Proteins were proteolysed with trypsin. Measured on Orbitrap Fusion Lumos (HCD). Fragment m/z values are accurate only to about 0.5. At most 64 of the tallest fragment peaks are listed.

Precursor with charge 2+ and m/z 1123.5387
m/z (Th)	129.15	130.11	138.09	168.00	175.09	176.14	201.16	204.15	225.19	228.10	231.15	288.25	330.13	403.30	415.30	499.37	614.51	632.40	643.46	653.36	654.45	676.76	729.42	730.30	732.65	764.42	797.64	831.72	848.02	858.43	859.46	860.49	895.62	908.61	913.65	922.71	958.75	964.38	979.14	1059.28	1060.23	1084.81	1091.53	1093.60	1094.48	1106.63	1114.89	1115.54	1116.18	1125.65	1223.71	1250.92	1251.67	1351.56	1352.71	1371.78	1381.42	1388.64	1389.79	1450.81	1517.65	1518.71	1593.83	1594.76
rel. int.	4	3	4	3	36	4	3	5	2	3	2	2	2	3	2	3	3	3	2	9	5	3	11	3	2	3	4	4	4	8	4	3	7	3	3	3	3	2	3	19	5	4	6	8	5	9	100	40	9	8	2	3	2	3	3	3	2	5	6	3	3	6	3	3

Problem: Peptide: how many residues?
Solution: Residue count: 18.

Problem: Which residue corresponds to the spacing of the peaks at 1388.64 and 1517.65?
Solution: The separation is 129.01, consistent with glutamate (E) at residue mass 129.04.

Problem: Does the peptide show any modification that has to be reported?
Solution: No.

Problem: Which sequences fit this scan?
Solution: ELSQRDEHVQELESYIDR - confident

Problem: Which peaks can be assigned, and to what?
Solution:
ion	m/z
y1	175.09
y3	403.30
y5	653.36
y7	895.62
y10	1251.67
y11	1388.64
y12	1517.65
y17^2	1059.28
b3	330.13
b5	614.51
b6	729.42
b7	858.43
b11	1351.56
b13	1593.83
y6-H2O	764.42
y11-NH3	1371.78
b2-H2O	225.19
parent-H2O^2	1114.89
y5+i	654.45
b6+i	730.30
b7+i	859.46
b11+i	1352.71
b13+i	1594.76

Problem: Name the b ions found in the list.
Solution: b3, b5, b6, b7, b11 and b13.